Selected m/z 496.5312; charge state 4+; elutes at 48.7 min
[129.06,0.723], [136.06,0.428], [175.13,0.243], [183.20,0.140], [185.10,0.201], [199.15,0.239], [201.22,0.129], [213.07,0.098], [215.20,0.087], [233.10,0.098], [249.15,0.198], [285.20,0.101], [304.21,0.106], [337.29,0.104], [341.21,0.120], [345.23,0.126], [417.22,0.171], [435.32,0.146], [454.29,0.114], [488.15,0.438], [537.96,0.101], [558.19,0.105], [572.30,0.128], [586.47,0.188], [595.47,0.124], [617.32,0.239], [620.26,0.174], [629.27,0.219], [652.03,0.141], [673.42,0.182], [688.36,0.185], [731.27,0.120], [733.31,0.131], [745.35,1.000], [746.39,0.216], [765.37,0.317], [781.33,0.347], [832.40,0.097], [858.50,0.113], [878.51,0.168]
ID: KVPDKLLDSNTVTHLFR
How sure: near certain, 99%
Molecular formula: C89H147N25O26
Error: +0.4 ppm
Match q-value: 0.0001
Source protein: Proteasome subunit alpha type (psma6.L, Q6AZR7)
Organism: Xenopus laevis
Measured neutral mass: 1982.096 Da
Order not fixed by the main ion series: K1-V2, P3-L6, S9-V12, L15-F16
Marked peaks: 175.13 = y(1) | 673.42 = y(5) | 417.22 = y(3)-H2O | 878.51 = y(15) 2+ | 435.32 = y(3) | 652.03 = y(11) 2+ | 572.30 = y(4) | 595.47 = y(10) 2+ | 341.21 = b(6) 2+ | 304.21 = y(2)-H2O or b(8) 3+ | 337.29 = y(5) 2+ | 537.96 = y(9) 2+

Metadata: The sample was prepared from Xenopus laevis. The sample: material: egg extract; extract: biotinylated H3.3 N-terminal tail peptide pull-down, streptavidin beads. The proteins underwent trypsin digestion. Precursors were fragmented using HCD; instrument: Orbitrap Fusion. Fragment tolerance: 0.5 m/z.